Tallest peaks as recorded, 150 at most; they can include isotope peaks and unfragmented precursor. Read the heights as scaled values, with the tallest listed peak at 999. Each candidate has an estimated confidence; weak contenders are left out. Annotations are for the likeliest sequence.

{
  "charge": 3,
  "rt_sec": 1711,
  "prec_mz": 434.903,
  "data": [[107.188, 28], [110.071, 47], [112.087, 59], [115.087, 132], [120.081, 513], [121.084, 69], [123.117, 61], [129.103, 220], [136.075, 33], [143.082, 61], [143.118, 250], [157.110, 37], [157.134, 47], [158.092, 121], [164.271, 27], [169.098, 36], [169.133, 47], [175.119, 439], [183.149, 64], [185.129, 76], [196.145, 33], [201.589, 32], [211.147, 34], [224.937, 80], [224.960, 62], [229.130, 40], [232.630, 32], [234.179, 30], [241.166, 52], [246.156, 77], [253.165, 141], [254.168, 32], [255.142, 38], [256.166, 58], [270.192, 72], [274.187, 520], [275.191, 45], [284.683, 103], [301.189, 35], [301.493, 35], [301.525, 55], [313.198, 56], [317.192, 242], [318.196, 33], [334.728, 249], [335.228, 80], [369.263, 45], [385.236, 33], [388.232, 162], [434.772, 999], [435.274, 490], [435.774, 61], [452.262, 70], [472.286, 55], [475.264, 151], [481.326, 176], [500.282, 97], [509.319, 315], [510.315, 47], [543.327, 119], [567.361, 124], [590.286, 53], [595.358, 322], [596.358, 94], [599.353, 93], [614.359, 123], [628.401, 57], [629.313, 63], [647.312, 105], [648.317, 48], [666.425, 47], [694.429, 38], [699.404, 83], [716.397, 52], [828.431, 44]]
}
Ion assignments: 175.119 is y1 +R, 246.156 is y2 +A, 317.192 is y3 +A, 388.232 is y4 +A, 475.264 is y5 +S, 590.286 is y6 +D, 647.312 is y7 +G, 313.198 is b3 +GVR, 509.319 is b5 +PV, 828.431 is b8 +FGD, 157.110 is y1-18, 158.092 is y1-17, 229.130 is y2-17, 129.103 is a2, 481.326 is a5, 112.087 is imm(R-17), 120.081 is imm(F), 121.084 is imm(F)+i, 318.196 is y3+i, 648.317 is y7+i
Leading candidate: GVRPVFGDSAAAR (99%)
PTMs: none
Calculated monoisotopic mass: 1301.6840 Da
Intensity explained: 34%
From protein: SpoIIE family protein phosphatase (OGH68_23625, A0ABY6IDY9)
Location: 180-192
Measured neutral mass: 1301.687 Da
Stretches of unproven order: G1-R3, P4-V5

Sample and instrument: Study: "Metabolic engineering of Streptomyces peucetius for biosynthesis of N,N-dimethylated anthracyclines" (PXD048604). The sample originates from Streptomyces peucetius subsp. caesius. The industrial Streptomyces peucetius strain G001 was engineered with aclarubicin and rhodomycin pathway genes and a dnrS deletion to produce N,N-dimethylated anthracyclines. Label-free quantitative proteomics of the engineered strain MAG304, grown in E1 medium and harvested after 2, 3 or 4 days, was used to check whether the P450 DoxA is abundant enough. The protease used was trypsin. The peptide ions were fragmented by HCD; the mass spectrometer was Q Exactive HF.